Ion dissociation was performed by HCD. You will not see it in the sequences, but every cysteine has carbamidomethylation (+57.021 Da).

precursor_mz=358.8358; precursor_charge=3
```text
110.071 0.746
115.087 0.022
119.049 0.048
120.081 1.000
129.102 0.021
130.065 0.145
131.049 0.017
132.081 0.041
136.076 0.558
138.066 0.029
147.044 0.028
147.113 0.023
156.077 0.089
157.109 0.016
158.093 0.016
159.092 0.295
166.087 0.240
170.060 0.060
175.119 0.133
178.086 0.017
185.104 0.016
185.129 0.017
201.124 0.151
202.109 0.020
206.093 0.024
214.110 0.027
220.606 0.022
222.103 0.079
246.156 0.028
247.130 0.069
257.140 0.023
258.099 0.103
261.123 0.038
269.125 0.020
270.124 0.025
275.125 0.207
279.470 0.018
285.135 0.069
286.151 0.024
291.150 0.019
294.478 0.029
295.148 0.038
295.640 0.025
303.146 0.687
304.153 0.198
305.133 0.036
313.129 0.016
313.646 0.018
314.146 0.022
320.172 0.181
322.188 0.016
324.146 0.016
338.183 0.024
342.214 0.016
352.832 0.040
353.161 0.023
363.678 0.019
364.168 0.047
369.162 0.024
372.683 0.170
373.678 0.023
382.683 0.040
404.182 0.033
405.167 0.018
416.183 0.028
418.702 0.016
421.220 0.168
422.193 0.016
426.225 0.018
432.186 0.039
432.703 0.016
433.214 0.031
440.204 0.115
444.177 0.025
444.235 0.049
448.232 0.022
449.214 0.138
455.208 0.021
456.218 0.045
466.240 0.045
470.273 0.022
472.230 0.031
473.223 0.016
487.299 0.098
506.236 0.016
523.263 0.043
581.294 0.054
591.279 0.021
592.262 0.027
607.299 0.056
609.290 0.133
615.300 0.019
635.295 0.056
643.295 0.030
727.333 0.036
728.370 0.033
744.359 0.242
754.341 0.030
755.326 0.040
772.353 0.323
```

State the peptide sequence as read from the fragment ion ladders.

Precursor m/z 358.8358 at 3+ works out to 1073.486 Da neutral mass.

y ladder as read from the C-terminus, with water plus a proton (19.018) as the base:
y1 166.087: +147.069 = F
y2 303.146: +137.059 = H
y3 440.204: +137.058 = H
y5 755.326: +315.122 = a gap that could be E + W
From: last y ion; to: whole peptide (MH+); difference: 319.17 = a gap that could be R + Y

b series, N-terminal residue first, counted from a proton (1.007):
b2 320.172: +319.165 = a gap that could be R + Y
b3 449.214: +129.042 = E
b4 635.295: +186.081 = W
b5 772.353: +137.058 = H
Last b -> MH+ - H2O (whole peptide): 284.13 = a gap that could be F + H

Result: <319.165>EWHHF, incomplete where a mass is shown.

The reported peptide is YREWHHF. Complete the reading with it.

YR accounts for the 319.165 gap (calc. 319.164).
Peptide mass: 1073.483 Da (calculated).

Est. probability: 0.99
Peaks accounted for:
166.087,y(1)
303.146,y(2)
440.204,y(3)
220.606,y(3)^2+
313.646,y(4)^2+
755.326,y(5)
456.218,y(6)^2+
320.172,b(2)
449.214,b(3)
635.295,b(4)
772.353,b(5)
455.208,b(6)^2+
285.135,y(2)-H2O
422.193,y(3)-H2O
369.162,y(5)-H2O^2+
432.186,b(3)-NH3
754.341,b(5)-H2O
421.220,a(3)
607.299,a(4)
744.359,a(5)
352.832,prec-H2O^3+
353.161,prec-NH3^3+
247.130,internal HH-CO
275.125,internal HH
286.151,internal RE
324.146,internal WH
472.230,internal REW
609.290,internal REWH
110.071,imm H
120.081,imm F
136.076,imm Y
159.092,imm W